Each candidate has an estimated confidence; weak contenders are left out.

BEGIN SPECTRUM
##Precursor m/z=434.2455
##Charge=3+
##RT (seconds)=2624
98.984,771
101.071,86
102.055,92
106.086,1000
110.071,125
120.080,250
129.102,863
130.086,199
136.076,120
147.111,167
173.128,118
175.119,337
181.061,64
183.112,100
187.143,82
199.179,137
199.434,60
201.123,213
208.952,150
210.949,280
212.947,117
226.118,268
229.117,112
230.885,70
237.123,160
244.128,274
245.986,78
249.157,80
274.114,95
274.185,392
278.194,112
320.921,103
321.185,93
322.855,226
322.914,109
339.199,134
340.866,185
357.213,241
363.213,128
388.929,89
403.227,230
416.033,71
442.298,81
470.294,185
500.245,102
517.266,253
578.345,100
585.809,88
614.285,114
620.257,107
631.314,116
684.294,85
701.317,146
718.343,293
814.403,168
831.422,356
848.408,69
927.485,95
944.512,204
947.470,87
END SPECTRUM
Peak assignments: y1 at 175.12, y2 at 274.19, y3 at 403.23, y4 at 517.27, y5 at 631.31, y6 at 718.34, y7 at 831.42, y8 at 944.51, b2 at 229.12, b3 at 357.21, b4 at 470.29, y4-NH3 at 500.25, y5-NH3 at 614.29, y6-NH3 at 701.32, y7-NH3 at 814.40, y8-NH3 at 927.49, y10-NH3++ at 585.81, b3-H2O at 339.20, a2 at 201.12, a4 at 442.30, imm(E) at 102.06
Best match: LDKILSNNEVR
Certainty: near certain, 99%
Theoretical neutral mass: 1299.7147 Da
Bonds covered: 9 of 10
Source protein: DNA gyrase subunit B (gyrB, A0ABN3ZGD7)
Location: 462-472
Observed mass: 1299.715 Da

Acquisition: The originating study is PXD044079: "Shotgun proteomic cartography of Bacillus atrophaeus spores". Sample: Bacillus atrophaeus ATCC 9372. Conditions of this sample: strain: ATCC 9372; material: spores; extract: SDS-PAGE single band, trypsin digest. The digest was prepared with trypsin. For these measurements the instrument was Q Exactive HF.